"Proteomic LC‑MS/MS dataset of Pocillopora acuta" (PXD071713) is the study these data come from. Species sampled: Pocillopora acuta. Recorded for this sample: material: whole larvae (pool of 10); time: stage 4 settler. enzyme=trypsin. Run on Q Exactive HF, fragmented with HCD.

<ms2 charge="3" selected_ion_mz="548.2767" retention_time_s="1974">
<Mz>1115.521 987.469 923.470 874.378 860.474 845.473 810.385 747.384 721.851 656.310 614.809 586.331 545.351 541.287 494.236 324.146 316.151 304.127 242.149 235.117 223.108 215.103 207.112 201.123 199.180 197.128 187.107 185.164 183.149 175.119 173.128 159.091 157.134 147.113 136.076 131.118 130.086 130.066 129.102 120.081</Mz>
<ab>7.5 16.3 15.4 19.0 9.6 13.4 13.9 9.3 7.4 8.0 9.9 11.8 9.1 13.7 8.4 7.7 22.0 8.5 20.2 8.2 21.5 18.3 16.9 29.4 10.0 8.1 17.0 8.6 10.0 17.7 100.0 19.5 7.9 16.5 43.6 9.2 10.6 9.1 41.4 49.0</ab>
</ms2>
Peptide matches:
* SIDVLQLAM[Oxidation]DHTQR	0.99
Chemical formula: C68H115N21O24S
Mass error: -3.8 ppm
Share of listed intensity explained: 41%
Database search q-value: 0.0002
Stretches of unproven order: S1-I2, A8-M9, H11-Q13
Peaks accounted for:
175.12	y1
541.29	y4
656.31	y5
874.38	y7
987.47	y8
494.24	y8^2
1115.52	y9
614.81	y10^2
721.85	y12^2
201.12	b2
316.15	b3
810.39	y7-CH4SO
923.47	y8-CH4SO
173.13	a2